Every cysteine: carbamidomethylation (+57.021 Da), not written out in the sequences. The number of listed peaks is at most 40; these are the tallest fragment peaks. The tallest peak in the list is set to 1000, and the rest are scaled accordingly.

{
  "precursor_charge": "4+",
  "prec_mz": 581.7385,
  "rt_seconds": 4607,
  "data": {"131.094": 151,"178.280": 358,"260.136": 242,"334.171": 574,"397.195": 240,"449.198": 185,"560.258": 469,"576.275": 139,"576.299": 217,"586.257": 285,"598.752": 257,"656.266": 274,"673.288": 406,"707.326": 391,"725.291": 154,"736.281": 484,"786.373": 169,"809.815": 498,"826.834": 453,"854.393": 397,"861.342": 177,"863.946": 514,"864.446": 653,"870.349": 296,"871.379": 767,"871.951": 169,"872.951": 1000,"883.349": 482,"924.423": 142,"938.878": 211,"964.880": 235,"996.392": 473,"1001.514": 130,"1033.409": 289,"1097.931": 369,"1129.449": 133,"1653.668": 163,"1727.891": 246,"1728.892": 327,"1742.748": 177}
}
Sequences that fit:
* STQDHSLCYSDCFFYHEK [99%]
Modifications: only the fixed ones; Calculated mass: 2322.9310 Da; Mass error: -2.6 ppm; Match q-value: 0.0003; Protein match: Endosome/lysosome-associated apoptosis and autophagy regulator family member 2 (Elapor2, Q3UZV7); Observed mass: 2322.925 Da
Annotated peaks:
131.09	z1
260.14	z2
334.17	c3
397.20	z3
449.20	c4
560.26	z4
576.28	y4
586.26	c5
598.75	c10^2
656.27	c11^2
673.29	c6
707.33	z5
736.28	c12^2
786.37	c7
809.82	c13^2
826.83	z12^2
854.39	z6
870.35	z13^2
883.35	c14^2
938.88	z14^2
964.88	c15^2
996.39	z15^2
1033.41	c16^2
1097.93	c17^2
1129.45	z8
1653.67	z12+H

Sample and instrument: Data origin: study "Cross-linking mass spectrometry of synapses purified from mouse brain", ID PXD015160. The sample is from Mus musculus. Sample details: material: hippocampal synaptosomes; treatment: DSSO cross-linking. Proteolysis: trypsin. For these measurements the instrument was LTQ Orbitrap and fragmentation was done by ETD.